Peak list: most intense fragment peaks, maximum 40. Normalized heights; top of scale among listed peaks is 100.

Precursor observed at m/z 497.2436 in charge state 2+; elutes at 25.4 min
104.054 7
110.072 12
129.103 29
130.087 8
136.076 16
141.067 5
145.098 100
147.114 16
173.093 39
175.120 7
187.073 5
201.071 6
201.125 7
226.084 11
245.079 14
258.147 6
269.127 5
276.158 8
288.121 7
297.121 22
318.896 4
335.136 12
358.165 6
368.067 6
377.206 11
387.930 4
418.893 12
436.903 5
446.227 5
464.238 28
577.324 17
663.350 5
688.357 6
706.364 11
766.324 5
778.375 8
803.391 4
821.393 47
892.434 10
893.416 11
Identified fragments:
- 147.114: y_1
- 276.158: y_2
- 377.206: y_3
- 464.238: y_4
- 577.324: y_5
- 706.364: y_6
- 821.393: y_7
- 892.434: y_8
- 173.093: b_2
- 288.121: b_3
- 129.103: y_1-H2O
- 130.087: y_1-NH3
- 258.147: y_2-H2O
- 446.227: y_4-H2O
- 688.357: y_6-H2O
- 145.098: a_2
- 187.073: int. AD
- 201.125: int. IS
- 245.079: int. DE
- 358.165: int. DEI
Sequence: TADEISTEK, 99%
Modified residues: none; Formula: C40H68N10O19; Theoretical neutral mass: 992.4662 Da; Precursor error: +6.5 ppm; Bonds covered: 8 of 8; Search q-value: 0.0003; Order taken from the database: none

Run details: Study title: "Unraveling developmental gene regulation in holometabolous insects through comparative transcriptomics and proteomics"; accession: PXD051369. This one is from Bombyx mori. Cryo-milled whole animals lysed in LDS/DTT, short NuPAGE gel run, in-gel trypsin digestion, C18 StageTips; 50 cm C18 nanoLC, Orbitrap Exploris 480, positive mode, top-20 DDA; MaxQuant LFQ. Conditions of this sample: material: whole animal; time: egg, freshly laid (white); stage: egg. enzyme=trypsin. Spectra from Orbitrap Exploris 480, fragmentation method HCD.